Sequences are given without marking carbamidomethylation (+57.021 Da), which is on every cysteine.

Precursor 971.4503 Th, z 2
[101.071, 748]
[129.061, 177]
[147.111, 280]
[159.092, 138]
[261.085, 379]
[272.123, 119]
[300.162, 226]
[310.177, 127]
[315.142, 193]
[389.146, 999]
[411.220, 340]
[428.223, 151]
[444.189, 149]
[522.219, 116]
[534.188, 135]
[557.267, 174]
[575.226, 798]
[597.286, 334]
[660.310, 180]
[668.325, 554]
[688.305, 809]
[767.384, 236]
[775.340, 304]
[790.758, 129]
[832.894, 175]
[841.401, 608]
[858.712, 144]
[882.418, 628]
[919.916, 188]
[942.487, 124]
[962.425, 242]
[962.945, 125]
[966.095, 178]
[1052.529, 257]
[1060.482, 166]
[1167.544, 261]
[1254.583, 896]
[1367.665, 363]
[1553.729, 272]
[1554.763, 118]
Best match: MEQWLSDGIDVAGETYK
Conf.: 99%
PTMs: none | Calculated monoisotopic mass: 1940.8826 Da | Mass error: +1.8 ppm | Intensity explained: 83% | Protein: Poly(3-hydroxyalkanoate) polymerase subunit PhaC (phaC, I3R9Z4) | Residues: 248-264 | Species: Haloferax mediterranei
What each peak is:
[101.071, 748] <immonium Q>
[129.061, 177] <n/a>
[147.111, 280] <y1>
[159.092, 138] <immonium W>
[261.085, 379] <n/a>
[272.123, 119] <n/a>
[300.162, 226] <n/a>
[310.177, 127] <y2>
[315.142, 193] <internal QW>
[389.146, 999] <b3>
[411.220, 340] <y3>
[428.223, 151] <n/a>
[444.189, 149] <internal EQW>
[522.219, 116] <n/a>
[534.188, 135] <n/a>
[557.267, 174] <internal EQWL>
[575.226, 798] <b4>
[597.286, 334] <y5>
[660.310, 180] <a5>
[668.325, 554] <y6>
[688.305, 809] <b5>
[767.384, 236] <y7>
[775.340, 304] <b6>
[790.758, 129] <n/a>
[832.894, 175] <y15-17(2+)>
[841.401, 608] <y15(2+)>
[858.712, 144] <n/a>
[882.418, 628] <y8>
[919.916, 188] <n/a>
[942.487, 124] <n/a>
[962.425, 242] <precursor-18(2+)>
[962.945, 125] <precursor-17(2+)>
[966.095, 178] <n/a>
[1052.529, 257] <y10>
[1060.482, 166] <b9>
[1167.544, 261] <y11>
[1254.583, 896] <y12>
[1367.665, 363] <y13>
[1553.729, 272] <y14>
[1554.763, 118] <n/a>

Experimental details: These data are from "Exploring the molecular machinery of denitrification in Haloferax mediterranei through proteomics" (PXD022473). The biological material was derived from Haloferax mediterranei ATCC 33500. Sample details: strain: R-4 (ATCC 33500); material: membrane fraction (detergent micelles); genotype: wild type; treatment: anaerobic with 50 mM nitrate (denitrifying); time: 6 days anaerobic incubation; medium: 20% salt water with 0.5% yeast extract; extract: Triton X-100 solubilised membrane proteins; method: reversed-phase peptide LC, positive ESI QTOF, Auto MS/MS. The digestion used trypsin. The method of fragmentation was CID.